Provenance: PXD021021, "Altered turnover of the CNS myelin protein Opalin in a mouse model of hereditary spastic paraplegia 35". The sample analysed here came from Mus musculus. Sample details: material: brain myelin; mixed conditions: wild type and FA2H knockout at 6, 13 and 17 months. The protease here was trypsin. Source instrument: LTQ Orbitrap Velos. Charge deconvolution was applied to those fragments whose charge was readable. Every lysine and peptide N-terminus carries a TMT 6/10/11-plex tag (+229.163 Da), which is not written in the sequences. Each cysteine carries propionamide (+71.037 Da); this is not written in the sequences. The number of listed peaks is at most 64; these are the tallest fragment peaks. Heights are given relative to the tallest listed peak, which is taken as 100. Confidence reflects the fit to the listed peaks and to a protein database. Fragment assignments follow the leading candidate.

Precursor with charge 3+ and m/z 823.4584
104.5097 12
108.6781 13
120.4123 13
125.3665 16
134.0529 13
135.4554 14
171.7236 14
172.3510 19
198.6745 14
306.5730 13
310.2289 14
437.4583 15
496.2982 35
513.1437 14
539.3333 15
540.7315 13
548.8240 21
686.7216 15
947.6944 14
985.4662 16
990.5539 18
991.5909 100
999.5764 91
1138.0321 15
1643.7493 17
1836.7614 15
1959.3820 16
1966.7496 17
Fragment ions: y8(2+) at 496.30, y2 at 539.33, y8 at 991.59, b9 at 999.58
Candidate: LSLAAAAGDPFAYPGAGGLYK, 60%
Neutral mass: 2467.353 Da